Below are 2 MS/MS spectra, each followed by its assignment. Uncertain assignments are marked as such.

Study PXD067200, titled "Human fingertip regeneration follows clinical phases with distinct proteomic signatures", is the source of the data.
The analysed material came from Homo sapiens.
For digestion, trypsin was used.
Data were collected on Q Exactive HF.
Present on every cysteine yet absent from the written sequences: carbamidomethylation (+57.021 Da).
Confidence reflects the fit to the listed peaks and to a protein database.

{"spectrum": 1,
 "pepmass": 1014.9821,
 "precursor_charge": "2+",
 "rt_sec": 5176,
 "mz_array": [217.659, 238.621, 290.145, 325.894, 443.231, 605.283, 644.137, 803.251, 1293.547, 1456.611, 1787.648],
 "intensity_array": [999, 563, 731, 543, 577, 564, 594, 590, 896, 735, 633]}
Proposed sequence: QLFALYSGNDVTDISDDR
Confidence: tentative, 60%
Fragment annotation: y2 (290.145), b4-NH3 (443.231), y5 (605.283), y12 (1293.547), y13 (1456.611)

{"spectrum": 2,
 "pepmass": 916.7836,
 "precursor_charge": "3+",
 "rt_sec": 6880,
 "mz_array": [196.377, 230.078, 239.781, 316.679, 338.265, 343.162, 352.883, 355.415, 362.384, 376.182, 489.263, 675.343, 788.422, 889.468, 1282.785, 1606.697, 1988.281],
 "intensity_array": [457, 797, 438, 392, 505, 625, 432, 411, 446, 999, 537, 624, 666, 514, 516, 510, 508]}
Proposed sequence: DNLELQNFLQNCQELTLWINDK
Confidence: fairly confident, 90%
Fragment annotation: b2 (230.078), b3 (343.162), y3 (376.182), y4 (489.263), y5 (675.343), y6 (788.422), y7 (889.468)